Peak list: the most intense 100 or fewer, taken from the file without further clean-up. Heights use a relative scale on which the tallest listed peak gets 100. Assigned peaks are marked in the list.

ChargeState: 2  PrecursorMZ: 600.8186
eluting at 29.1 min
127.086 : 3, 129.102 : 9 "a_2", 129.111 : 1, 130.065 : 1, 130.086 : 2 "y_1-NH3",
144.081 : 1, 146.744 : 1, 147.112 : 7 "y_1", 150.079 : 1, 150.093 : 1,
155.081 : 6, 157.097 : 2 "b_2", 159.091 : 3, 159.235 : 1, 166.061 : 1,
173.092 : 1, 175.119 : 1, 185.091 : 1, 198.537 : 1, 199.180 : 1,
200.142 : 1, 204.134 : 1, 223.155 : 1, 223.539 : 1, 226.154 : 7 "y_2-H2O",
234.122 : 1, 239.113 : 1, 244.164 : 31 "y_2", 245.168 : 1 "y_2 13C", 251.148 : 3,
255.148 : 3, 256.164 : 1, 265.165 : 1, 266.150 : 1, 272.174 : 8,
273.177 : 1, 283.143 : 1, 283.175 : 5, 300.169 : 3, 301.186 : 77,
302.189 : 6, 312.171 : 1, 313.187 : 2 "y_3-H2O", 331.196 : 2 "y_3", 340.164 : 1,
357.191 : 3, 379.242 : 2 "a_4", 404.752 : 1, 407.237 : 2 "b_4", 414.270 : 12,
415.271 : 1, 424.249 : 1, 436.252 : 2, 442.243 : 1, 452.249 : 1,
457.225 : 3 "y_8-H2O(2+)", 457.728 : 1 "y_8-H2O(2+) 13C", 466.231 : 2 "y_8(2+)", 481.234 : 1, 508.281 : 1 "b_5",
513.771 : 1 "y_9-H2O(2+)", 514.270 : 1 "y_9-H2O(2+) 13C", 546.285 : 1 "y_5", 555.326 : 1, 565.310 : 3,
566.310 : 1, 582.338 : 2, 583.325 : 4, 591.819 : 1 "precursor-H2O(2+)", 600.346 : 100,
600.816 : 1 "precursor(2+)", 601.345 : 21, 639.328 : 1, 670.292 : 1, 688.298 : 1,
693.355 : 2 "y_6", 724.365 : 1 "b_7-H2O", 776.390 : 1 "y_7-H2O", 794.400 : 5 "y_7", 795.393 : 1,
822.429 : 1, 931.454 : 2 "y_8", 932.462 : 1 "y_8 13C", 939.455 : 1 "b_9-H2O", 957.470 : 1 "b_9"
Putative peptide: GVLHTFSQSPK
ID confidence: 0.99
PTMs: none; Theoretical neutral mass: 1199.6299 Da; Error: -6.0 ppm; Backbone bonds with an ion: 8 of 10; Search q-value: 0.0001; Protein match: Transcriptional repressor p66 alpha (Gatad2a, Q8CHY6); Precursor neutral mass: 1199.623 Da

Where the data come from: The sample was prepared from Mus musculus. Sample conditions: material: male germ cells; fraction: fraction 5. The proteins were cleaved with trypsin. Spectra were acquired by HCD fragmentation; the instrument was Q Exactive HF.